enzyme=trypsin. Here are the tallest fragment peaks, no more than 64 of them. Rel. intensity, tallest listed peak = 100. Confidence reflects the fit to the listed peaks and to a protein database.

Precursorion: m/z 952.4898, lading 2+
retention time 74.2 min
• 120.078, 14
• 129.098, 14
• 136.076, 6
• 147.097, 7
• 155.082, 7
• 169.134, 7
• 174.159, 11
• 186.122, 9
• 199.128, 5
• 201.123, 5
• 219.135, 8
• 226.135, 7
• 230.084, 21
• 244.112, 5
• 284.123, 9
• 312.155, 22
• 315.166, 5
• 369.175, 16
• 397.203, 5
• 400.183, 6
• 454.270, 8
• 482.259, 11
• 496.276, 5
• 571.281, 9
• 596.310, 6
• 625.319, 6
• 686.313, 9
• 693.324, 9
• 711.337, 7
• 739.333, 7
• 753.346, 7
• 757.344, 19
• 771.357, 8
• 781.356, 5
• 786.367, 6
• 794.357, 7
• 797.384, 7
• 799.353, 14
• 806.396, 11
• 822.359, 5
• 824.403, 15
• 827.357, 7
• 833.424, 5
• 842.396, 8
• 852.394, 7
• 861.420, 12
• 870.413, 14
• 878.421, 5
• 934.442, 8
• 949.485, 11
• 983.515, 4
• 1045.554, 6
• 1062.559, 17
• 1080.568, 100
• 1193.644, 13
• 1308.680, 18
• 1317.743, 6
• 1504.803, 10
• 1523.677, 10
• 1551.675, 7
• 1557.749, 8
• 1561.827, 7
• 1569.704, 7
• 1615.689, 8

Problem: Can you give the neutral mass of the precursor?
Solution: 1902.965 Da; that is (m/z − 1.00728) times 2.

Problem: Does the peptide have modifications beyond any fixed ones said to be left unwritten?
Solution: Negative.

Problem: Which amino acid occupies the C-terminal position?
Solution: Leucine or isoleucine (L/I)

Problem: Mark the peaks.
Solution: 219.135 = y2 +SL | 571.281 = y5 +TNH | 686.313 = y6 +D | 757.344 = y7 +A | 983.515 = y9 +LI | 1080.568 = y10 +P | 1193.644 = y11 +I | 1308.680 = y12 +D | 1504.803 = y14 +PV | 1561.827 = y15 +G | 400.183 = b5 | 596.310 = b7 +PV | 711.337 = b8 +D | 824.403 = b9 +I | 201.123 = y2-H2O | 739.333 = y7-H2O | 1062.559 = y10-H2O | 693.324 = b8-H2O | 806.396 = b9-H2O | 878.421 = b18-NH3++ | 155.082 = internal-GP | 312.155 = internal-PVD | 369.175 = internal-GPVD

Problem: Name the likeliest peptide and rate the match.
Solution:
  DGGLGPVDIPLIADTNHSL	99%

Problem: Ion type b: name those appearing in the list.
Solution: b5, b7, b8 and b9.